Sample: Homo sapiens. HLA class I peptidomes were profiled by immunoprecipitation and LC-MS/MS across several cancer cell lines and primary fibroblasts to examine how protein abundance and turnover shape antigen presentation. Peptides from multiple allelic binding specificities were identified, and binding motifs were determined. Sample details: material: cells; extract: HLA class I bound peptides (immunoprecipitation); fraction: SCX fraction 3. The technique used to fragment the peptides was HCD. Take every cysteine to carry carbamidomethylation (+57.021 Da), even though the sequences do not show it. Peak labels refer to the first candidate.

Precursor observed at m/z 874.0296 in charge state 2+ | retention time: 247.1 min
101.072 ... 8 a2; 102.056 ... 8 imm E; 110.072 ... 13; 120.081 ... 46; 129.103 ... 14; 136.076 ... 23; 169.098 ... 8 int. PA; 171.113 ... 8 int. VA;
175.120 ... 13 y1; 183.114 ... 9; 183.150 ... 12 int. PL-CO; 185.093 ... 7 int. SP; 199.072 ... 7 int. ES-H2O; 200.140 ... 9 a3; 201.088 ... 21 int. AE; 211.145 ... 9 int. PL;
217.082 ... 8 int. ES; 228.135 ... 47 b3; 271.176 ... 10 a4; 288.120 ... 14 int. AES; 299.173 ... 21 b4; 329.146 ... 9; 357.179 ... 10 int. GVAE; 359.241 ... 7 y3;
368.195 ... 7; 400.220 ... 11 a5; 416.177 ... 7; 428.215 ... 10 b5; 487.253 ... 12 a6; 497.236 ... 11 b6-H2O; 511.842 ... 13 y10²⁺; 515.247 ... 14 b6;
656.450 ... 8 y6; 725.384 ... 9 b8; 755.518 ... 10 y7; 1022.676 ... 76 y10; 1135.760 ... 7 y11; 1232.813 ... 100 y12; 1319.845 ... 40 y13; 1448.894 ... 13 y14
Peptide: AGVAESPLPAVVLAILAR [99%]
Modifications: none; Molecular formula: C80H139N21O22; Backbone bonds with an ion: 10 of 17; Protein: Inactive glycosyltransferase 25 family member 3 (CERCAM, Q5T4B2); Residues: 23-40; Taxon: Homo sapiens; Measured neutral mass: 1746.045 Da; Residues the ladder does not order: A1-V3, P9-V11, L13-I15, L16-A17